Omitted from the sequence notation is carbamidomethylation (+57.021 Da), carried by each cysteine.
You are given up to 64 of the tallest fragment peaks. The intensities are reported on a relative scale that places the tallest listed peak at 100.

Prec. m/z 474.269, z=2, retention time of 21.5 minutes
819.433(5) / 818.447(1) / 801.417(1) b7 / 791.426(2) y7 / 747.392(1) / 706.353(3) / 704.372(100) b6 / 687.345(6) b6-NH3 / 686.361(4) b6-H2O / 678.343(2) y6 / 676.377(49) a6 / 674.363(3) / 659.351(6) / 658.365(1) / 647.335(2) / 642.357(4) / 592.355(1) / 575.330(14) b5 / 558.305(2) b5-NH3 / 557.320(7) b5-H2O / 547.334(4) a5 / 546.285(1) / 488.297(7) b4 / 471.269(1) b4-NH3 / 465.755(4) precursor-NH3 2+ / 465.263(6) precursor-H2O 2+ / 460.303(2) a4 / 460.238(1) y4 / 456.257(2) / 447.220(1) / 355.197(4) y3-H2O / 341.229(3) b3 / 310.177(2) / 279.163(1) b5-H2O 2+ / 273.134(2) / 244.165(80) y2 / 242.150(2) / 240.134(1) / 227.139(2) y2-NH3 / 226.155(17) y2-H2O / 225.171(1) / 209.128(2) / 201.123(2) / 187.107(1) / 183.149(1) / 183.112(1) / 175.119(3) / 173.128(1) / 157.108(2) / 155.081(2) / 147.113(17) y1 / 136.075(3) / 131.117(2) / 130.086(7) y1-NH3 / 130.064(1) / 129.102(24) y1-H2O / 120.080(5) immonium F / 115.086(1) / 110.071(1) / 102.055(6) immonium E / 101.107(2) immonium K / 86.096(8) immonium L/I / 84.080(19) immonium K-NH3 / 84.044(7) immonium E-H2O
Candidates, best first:
1) RLAFSEPK | 0.99
Elemental formula: C43H70N12O12; Calculated mass: 946.5236 Da; Matched intensity: 87%; Backbone bonds with an ion: 7 of 7; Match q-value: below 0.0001; Protein: Uroporphyrinogen decarboxylase (KIW84_053866, A0A9D4WWA2); Location: 207-214; Species: Pisum sativum; Measured neutral mass: 946.523 Da; Order not shown by the fragments: none

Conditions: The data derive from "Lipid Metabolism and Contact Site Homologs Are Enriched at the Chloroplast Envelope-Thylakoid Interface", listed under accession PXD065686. Origin (species): Lathyrus oleraceus. Sample conditions: material: chloroplast membrane fraction; extract: sucrose gradient membrane fraction, in-gel tryptic digest. Enzymatic digestion was performed using trypsin. Instrument = Orbitrap Eclipse.